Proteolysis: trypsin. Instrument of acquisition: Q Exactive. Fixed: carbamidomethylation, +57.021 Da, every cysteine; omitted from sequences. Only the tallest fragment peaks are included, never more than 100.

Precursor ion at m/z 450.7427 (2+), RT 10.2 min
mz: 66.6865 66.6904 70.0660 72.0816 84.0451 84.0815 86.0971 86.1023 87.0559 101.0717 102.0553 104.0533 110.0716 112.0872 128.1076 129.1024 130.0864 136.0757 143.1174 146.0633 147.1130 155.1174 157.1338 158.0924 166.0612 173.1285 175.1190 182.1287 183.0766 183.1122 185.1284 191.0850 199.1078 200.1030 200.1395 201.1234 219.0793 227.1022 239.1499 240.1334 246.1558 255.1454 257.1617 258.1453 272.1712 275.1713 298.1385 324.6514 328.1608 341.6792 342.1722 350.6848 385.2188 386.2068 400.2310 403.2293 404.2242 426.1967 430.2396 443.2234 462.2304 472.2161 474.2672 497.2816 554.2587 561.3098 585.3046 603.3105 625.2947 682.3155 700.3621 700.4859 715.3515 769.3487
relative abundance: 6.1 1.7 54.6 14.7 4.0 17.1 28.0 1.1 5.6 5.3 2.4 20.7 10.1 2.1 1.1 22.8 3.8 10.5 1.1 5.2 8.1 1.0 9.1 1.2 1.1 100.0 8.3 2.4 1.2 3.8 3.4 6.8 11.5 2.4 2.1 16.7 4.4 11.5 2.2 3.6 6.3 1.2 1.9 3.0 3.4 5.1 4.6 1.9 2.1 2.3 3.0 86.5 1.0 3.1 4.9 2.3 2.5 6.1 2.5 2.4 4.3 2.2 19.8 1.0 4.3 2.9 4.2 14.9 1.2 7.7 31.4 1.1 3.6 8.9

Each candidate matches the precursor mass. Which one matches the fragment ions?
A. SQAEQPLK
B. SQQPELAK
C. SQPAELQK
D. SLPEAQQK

D. Matched ions (b and y): 1 for A, 1 for B, 2 for C and 8 for D.

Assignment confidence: very strong, 99%
Peak assignments:
70.0660 → immonium P
84.0451 → immonium E-18
84.0815 → immonium K-17
86.0971 → immonium L/I
101.0717 → immonium Q
102.0553 → immonium E
129.1024 → y1-18
130.0864 → y1-17
147.1130 → y1
173.1285 → a2
183.1122 → b2-18
199.1078 → internal-PE-28
200.1030 → internal-AQ
201.1234 → b2
227.1022 → internal-PE
257.1617 → y2-18
258.1453 → y2-17
275.1713 → y2
298.1385 → internal-PEA
328.1608 → internal-AQQ
341.6792 → y6-18(2+)
342.1722 → y6-17(2+)
350.6848 → y6(2+)
385.2188 → y3-18
386.2068 → y3-17
403.2293 → y3
426.1967 → internal-PEAQ
474.2672 → y4
554.2587 → internal-PEAQQ
585.3046 → y5-18
603.3105 → y5
700.3621 → y6